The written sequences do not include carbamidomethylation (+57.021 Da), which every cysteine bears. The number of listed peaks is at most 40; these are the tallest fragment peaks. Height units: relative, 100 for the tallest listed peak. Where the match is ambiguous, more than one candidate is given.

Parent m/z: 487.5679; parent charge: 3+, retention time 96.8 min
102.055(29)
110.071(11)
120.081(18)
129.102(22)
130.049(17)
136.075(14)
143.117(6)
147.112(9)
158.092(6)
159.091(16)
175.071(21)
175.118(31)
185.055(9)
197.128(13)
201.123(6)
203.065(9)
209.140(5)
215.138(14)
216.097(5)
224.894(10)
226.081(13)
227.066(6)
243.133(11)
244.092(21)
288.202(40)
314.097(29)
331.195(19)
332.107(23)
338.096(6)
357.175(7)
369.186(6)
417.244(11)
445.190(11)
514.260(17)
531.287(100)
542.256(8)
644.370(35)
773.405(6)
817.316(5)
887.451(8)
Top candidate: DSEIENELNELR
ID confidence: 99%
Also possible: none
Modified residues: none
Chemical formula: C59H97N17O26
Theoretical neutral mass: 1459.6791 Da
Precursor error: +1.9 ppm
Backbone bonds with an ion: 10 of 11
Measured neutral mass: 1459.682 Da
Fragment ions:
- y4, 531.287
- y2, 288.202
- y5, 644.370
- y1, 175.118
- b3-H2O, 314.097
- imm. E, 102.055
- b3, 332.107
- a2, 175.071
- internal-EN, 244.092
- y4-NH3, 514.260
- internal-EI-CO, 215.138
- internal-EN-H2O, 226.081
- internal-EI, 243.133
- y3, 417.244
- b4, 445.190
- b2, 203.065
- b2-H2O, 185.055
- y7, 887.451
- internal-IEN, 357.175
- y1-NH3, 158.092
- y6, 773.405
- internal-EN-CO, 216.097
- b7, 817.316

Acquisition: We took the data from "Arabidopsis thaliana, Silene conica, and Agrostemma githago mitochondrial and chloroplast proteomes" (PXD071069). The sample: organism: Arabidopsis thaliana; strain: Col-0; material: purified chloroplasts from rosette leaves; time: about 9 weeks after sowing; medium: potting mix, short day (10 h light); extract: PreOmics iST lysis, S-trap tryptic digest. Proteolytic enzyme: trypsin. Run on Q Exactive HF, fragmented with HCD.